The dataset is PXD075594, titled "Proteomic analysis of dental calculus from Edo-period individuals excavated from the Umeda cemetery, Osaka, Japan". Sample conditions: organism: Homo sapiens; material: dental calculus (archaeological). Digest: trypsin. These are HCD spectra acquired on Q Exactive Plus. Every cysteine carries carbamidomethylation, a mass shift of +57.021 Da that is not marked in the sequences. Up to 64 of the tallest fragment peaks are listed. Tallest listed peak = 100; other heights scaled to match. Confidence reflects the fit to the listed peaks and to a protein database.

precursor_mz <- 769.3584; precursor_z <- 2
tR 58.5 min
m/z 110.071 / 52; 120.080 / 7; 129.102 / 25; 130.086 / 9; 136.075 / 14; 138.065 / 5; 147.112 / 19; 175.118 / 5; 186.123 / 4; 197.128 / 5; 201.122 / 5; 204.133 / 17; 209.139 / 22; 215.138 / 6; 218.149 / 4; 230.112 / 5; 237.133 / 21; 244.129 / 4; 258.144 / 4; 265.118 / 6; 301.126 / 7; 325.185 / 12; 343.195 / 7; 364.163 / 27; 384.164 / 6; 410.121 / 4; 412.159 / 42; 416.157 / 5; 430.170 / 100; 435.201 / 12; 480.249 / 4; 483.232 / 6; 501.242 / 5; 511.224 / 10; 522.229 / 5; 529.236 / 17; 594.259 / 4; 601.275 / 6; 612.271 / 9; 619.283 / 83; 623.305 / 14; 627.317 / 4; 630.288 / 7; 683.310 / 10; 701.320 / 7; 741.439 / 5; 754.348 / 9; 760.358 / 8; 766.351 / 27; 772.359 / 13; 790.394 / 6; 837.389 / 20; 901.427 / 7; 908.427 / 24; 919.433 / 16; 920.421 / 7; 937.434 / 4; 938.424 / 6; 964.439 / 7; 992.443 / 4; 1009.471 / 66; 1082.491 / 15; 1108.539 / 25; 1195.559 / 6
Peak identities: 110.071 immonium H | 120.080 immonium F | 129.102 y1-18 | 130.086 y1-17 | 136.075 immonium Y | 147.112 y1 | 186.123 y2-18 | 201.122 int. VT | 204.133 y2 | 209.139 int. HV-28 | 237.133 int. HV | 244.129 int. TAA | 265.118 a2 | 301.126 int. YH | 343.195 int. VTAA | 364.163 y3 | 412.159 b3-18 | 416.157 int. PSAC | 430.170 b3 | 435.201 y4 | 501.242 a4 | 511.224 b4-18 | 522.229 y5 | 529.236 b4 | 601.275 y6-18 | 612.271 b5-18 | 619.283 y6 | 623.305 y12^2 | 630.288 b5 | 683.310 b6-18 | 701.320 b6 | 754.348 b7-18 | 766.351 y7 | 772.359 b7 | 837.389 y8 | 908.427 y9 | 919.433 b8 | 992.443 y10-17 | 1009.471 y10 | 1108.539 y11
Likeliest peptide: Q[Deamidated]YHVTAAFPSACGK
Estimated confidence: confident
Molecular formula: C68H100N18O21S | Theoretical neutral mass: 1536.7031 Da | Precursor mass error: -0.6 ppm | Share of listed intensity explained: 85% | Bonds covered: 12 of 13 | Order not shown by the fragments: Q1-Y2